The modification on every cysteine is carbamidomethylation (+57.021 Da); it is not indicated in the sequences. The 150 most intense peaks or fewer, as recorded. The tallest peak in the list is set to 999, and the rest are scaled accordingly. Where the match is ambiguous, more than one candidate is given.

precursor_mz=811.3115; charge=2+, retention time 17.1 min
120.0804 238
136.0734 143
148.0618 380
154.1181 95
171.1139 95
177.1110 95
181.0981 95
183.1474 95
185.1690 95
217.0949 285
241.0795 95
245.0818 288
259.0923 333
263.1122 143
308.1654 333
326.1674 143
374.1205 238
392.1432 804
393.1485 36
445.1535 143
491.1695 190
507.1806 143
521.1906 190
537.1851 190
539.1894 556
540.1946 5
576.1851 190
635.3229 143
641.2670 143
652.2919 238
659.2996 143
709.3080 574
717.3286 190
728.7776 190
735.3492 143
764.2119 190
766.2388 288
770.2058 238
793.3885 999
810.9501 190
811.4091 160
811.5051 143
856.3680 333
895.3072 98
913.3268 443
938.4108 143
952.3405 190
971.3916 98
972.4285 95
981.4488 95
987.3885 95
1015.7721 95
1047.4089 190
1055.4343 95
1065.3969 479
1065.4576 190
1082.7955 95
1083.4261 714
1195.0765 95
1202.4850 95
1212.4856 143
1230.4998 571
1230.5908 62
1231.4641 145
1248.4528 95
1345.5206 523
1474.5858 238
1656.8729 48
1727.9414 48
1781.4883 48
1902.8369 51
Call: EEDYGGDFGLFDEE
Conf.: near certain
Also possible: none
Elemental formula: C71H92N14O30
Calculated mass: 1620.6104 Da
Error: -1.2 ppm
Bonds covered: 11 of 13
Observed mass: 1620.608 Da
Peptide ends: one end was not made by the enzyme
Fragment annotation: 148.0618: y1 +E | 539.1894: y4 +FDE | 652.2919: y5 +L | 709.3080: y6 +G | 856.3680: y7 +F | 971.3916: y8 +D | 259.0923: b2 +EE | 374.1205: b3 +D | 537.1851: b4 +Y | 766.2388: b7 +GGD | 913.3268: b8 +F | 1083.4261: b10 +GL | 1230.4998: b11 +F | 1345.5206: b12 +D | 1474.5858: b13 +E | 521.1906: y4-H2O | 241.0795: b2-H2O | 576.1851: b5-H2O | 895.3072: b8-H2O | 952.3405: b9-H2O | 1065.3969: b10-H2O | 1212.4856: b11-H2O | 1055.4343: a10 | 171.1139: GL internal | 392.1432: FDE internal | 120.0804: imm F | 136.0734: imm Y | 393.1485: FDE internal iso1 | 540.1946: y4 iso1

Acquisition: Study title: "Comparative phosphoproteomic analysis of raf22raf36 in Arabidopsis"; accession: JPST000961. Source organism: Arabidopsis thaliana. Digestion was done with trypsin. Data were collected on TripleTOF 5600.